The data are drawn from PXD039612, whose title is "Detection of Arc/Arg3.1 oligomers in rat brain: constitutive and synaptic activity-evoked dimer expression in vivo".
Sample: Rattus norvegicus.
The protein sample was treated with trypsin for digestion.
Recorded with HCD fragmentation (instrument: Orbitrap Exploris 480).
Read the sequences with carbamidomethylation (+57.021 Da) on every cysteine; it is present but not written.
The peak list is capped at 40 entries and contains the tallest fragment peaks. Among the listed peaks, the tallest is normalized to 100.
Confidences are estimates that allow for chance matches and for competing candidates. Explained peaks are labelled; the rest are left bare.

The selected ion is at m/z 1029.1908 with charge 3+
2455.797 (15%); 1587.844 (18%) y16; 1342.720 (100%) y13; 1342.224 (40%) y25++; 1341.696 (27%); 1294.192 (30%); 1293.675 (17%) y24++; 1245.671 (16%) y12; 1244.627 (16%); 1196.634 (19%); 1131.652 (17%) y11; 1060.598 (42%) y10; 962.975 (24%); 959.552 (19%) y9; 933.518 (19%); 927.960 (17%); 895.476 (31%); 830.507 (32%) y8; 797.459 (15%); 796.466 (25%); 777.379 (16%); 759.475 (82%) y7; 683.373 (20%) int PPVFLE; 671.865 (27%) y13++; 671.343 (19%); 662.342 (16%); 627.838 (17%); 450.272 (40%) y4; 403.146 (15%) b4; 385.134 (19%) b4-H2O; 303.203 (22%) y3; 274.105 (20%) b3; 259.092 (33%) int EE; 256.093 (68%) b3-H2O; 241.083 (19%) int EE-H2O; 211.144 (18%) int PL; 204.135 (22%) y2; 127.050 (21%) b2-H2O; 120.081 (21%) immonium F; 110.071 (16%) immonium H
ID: GSEEPPVFLEIHYTGSPNATEAPLVFVGK
P(correct): 0.99
Mods: none
Calculated mass: 3084.5444 Da
Matched intensity: 72%
Neutral mass: 3084.551 Da
Order not fixed by the main ion series: G1-E3, P6-Y13, T14-S16, P23-V25, G28-K29